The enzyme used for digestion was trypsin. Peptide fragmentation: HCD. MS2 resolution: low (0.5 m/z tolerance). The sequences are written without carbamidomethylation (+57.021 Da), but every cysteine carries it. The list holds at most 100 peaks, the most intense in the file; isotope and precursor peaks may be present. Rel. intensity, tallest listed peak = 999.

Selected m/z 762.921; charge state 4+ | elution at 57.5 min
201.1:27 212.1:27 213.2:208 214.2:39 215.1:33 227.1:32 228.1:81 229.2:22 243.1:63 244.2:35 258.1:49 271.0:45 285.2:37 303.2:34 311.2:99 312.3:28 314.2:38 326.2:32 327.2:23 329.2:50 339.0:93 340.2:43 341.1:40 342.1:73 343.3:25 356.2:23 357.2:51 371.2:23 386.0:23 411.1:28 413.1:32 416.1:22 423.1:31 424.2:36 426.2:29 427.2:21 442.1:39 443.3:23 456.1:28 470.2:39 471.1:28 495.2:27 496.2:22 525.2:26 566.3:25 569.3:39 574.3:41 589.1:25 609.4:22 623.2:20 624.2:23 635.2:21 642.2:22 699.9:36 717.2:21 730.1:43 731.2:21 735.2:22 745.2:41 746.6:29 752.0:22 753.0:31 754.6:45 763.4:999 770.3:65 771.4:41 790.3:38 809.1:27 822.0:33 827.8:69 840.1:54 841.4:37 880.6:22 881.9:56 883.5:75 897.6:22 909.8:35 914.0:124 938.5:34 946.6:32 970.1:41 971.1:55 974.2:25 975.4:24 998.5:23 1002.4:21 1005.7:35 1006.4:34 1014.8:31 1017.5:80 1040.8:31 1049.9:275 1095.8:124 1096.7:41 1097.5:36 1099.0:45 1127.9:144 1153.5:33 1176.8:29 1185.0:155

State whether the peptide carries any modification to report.
Yes. Reportable: oxidation on M16.

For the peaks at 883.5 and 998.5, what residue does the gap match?
The spacing of 115.0 matches aspartate (D), whose residue mass is 115.0.

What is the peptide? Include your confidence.
  VLEAGVLNGVSAIFGM[Oxidation]HNKPDLPVGTIGVK, 0.99

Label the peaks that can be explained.
b2 213.2, y2-H2O 228.1, y3 303.2, a3 314.2, b3 342.1, b4 413.1, y4 416.1, b5 470.2, b6 569.3, y6 574.3, y17^3+ 609.4, y8 770.3, y8 isotope 771.4, y16^2+ 840.1, y9 883.5, y18^2+ 970.1, y10 998.5, y19^2+ 1005.7, b20-NH3^2+ or b20-H2O^2+ 1017.5, y11 1095.8, y11 isotope 1096.7